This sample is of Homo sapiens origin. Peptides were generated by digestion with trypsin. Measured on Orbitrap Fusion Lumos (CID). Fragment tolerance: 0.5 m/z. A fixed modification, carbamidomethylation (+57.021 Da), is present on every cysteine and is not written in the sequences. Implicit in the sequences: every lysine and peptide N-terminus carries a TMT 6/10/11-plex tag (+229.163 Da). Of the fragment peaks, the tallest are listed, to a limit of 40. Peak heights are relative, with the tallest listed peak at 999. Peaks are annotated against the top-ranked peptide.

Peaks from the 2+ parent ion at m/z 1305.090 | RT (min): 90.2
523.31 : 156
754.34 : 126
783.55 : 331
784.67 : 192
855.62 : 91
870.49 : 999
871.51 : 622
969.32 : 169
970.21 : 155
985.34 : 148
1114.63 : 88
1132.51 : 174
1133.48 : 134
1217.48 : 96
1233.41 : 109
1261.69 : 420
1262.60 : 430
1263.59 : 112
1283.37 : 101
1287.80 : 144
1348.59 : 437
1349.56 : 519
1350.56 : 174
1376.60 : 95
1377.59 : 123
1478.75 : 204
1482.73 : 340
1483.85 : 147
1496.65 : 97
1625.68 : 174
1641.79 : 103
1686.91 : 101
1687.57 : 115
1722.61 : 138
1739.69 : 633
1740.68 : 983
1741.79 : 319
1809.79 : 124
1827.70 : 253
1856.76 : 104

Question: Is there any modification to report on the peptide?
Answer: Negative.

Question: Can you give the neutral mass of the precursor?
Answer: 2608.165 Da, found by subtracting 1.00728 from the m/z and multiplying the difference by 2.

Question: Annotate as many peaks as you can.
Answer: 523.31 [y2] | 783.55 [y4] | 870.49 [y5] | 1114.63 [y7] | 1261.69 [y8] | 1376.60 [y9] | 754.34 [b4] | 969.32 [b6] | 1132.51 [b7] | 1233.41 [b8] | 1348.59 [b9] | 1739.69 [b12] | 1722.61 [b12-NH3] | 1809.79 [b13-NH3] | 784.67 [y4 13C] | 871.51 [y5 13C] | 1133.48 [b7 13C]

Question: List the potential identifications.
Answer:
1. CCGFTNYTDFEDSPYFK 0.99

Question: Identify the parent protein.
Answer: Tetraspanin-1 (TSPAN1, O60635), residues 149 to 165.

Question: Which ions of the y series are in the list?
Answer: y2, y4, y5, y7, y8 and y9.

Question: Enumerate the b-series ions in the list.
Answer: b4, b6, b7, b8, b9 and b12.